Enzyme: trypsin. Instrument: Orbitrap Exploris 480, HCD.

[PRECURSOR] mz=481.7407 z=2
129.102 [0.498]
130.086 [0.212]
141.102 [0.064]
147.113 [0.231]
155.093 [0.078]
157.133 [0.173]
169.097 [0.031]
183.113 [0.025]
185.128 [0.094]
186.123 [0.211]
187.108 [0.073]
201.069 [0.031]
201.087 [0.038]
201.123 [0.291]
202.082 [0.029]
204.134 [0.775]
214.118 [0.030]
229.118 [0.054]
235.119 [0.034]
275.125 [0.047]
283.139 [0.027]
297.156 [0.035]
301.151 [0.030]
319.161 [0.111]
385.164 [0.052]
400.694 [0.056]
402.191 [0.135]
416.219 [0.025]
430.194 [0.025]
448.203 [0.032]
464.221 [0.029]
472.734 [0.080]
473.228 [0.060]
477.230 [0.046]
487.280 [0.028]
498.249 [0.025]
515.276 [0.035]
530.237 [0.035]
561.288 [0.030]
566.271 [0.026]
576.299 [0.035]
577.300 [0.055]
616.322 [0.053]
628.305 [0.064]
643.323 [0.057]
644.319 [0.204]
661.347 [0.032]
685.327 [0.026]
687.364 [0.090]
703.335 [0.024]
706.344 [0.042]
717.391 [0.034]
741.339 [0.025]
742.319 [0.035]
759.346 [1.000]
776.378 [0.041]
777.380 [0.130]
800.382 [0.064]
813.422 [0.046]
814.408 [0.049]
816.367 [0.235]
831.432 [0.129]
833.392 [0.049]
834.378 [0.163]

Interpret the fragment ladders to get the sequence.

Neutral mass 961.467 Da (precursor m/z 481.7407, 2+).

The y ions, taken from the C-terminus, build up from water plus a proton (19.018):
y1 147.113: +128.095 = K
y2 204.134: +57.021 = G
y3 319.161: +115.027 = D
y4 448.203: +129.042 = E
y5 576.299: +128.096 = K
y7 834.378: +258.079 = tentatively E + E
MH+ exceeds the last y ion by 128.10, corresponding to K

From a start of one proton (1.007), the b ions read from the N-terminal end:
b? 515.276: +514.269 = a gap that this step does not resolve
b? 644.319: +129.043 = E
b? 759.346: +115.027 = D
b? 816.367: +57.021 = G
Delta mass, final b ion to full peptide (MH+ minus water): 128.10 = K

These steps get as far as K{258.079}KEDGK, leaving the gaps open.

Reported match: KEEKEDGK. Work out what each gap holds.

258.079 Da is EE, whose residues add up to 258.085.
Total: 961.472 Da calculated, 961.467 Da from the precursor.

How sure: 0.99
Fragment ions:
- y_1-H2O+, 129.102
- y_1-NH3+, 130.086
- y_1+, 147.113
- y_2-H2O+, 186.123
- y_2-NH3+, 187.108
- y_2+, 204.134
- y_3-H2O+, 301.151
- y_3+, 319.161
- y_4-H2O+, 430.194
- y_4+, 448.203
- prec-H2O++, 472.734
- prec-NH3++, 473.228
- b_4-NH3+, 498.249
- b_4+, 515.276
- y_5+, 576.299
- b_5+, 644.319
- b_6-H2O+, 741.339
- b_6-NH3+, 742.319
- b_6+, 759.346
- b_7+, 816.367
- y_7+, 834.378